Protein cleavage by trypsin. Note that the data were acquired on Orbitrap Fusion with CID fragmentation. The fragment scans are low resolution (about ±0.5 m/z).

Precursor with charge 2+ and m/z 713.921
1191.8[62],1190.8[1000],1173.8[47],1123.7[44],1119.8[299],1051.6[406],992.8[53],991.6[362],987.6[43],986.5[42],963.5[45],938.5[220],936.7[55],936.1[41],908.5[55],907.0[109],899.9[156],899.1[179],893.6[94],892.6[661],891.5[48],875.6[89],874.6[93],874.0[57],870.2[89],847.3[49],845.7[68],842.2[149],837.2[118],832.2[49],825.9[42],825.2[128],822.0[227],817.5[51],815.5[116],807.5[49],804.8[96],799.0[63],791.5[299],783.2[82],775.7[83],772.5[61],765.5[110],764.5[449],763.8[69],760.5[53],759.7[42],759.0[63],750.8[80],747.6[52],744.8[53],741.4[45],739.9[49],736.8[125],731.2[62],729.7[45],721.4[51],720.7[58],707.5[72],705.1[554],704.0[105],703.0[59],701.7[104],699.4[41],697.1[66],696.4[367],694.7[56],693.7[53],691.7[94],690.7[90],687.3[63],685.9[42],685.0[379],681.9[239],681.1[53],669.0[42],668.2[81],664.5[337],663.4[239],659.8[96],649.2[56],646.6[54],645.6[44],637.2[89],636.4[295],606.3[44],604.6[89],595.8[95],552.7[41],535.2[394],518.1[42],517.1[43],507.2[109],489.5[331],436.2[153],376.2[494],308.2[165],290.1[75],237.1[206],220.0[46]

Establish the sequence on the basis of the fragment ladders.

The 2+ precursor at m/z 713.921 corresponds to a neutral mass of 1425.827 Da.

Starting from water plus a proton (19.018), the y series reads from the C-terminus:
y1 376.2: +357.2 = K(+229.16)
y2 489.5: +113.3 = L/I
y3 636.4: +146.9 = F
y4 764.5: +128.1 = Q
y5 892.6: +128.1 = Q
y6 991.6: +99.0 = V
y7 1119.8: +128.2 = Q
y8 1190.8: +71.0 = A
Last y ion to whole peptide (MH+): 236.0 = a gap that could be H + V

Beginning at a proton (1.007), read the b ions from the N-terminus:
b2 237.1: +236.1 = a gap that could be H + V
b3 308.2: +71.1 = A
b4 436.2: +128.0 = Q
b5 535.2: +99.0 = V
b6 663.4: +128.2 = Q
b7 791.5: +128.1 = Q
b8 938.5: +147.0 = F
b9 1051.6: +113.1 = L/I
Subtracting water and the last b ion from MH+: 357.2 = K(+229.16)

Together the steps give {236.1}AQVQQFLK[+229.1629], with each open stretch written as its mass. I and L are not distinguished.

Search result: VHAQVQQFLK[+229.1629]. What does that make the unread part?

- VH: calculated 236.127, observed 236.1
The peptide's calculated mass is 1425.830 Da.

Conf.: 99%
Peaks accounted for: {"237.1": "b2", "308.2": "b3", "376.2": "y1", "436.2": "b4", "489.5": "y2", "535.2": "b5", "595.8": "y8^2+", "636.4": "y3", "663.4": "b6", "664.5": "y9^2+", "705.1": "prec-H2O^2+", "747.6": "y4-NH3", "764.5": "y4", "765.5": "y4 iso1", "791.5": "b7", "892.6": "y5", "893.6": "y5 iso1", "938.5": "b8", "991.6": "y6", "992.8": "y6 iso1", "1051.6": "b9", "1119.8": "y7", "1173.8": "y8-NH3", "1190.8": "y8", "1191.8": "y8 iso1"}